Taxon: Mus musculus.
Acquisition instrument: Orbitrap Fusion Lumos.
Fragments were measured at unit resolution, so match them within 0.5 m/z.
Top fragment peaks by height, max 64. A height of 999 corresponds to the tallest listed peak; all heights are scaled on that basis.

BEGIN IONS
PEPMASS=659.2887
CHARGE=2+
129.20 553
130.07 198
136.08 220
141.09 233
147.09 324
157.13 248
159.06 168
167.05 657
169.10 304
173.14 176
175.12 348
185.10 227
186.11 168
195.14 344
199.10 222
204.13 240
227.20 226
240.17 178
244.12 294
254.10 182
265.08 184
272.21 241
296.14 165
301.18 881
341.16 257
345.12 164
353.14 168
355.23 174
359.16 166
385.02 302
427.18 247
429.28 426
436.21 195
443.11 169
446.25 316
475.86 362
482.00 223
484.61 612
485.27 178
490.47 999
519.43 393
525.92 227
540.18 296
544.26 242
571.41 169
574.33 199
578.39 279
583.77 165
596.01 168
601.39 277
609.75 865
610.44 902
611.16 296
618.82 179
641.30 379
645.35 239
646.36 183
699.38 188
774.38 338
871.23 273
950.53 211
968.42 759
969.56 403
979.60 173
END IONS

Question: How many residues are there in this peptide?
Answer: 12 residues long.

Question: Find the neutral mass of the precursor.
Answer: The value is 1316.563 Da, the product of (m/z − 1.00728) and 2.

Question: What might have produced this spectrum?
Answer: [Ammonia-loss]-QAPS[Phospho]PETDKPGK 99%

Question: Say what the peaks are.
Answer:
  610.44 precursor-H3PO4^2
  301.18 y3
  429.28 y4
  774.38 y7
  147.09 y1
  446.25 b5-H3PO4
  871.23 b8-H2O
  544.26 y5 or b5
  204.13 y2
  645.35 y6
  436.21 y8^2

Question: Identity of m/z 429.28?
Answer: Peak at m/z 429.28, assigned y4: the last 4 residues (KPGK), charge 1+.

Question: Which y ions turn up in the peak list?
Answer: y1, y2, y3, y4, y6, y7 and y8.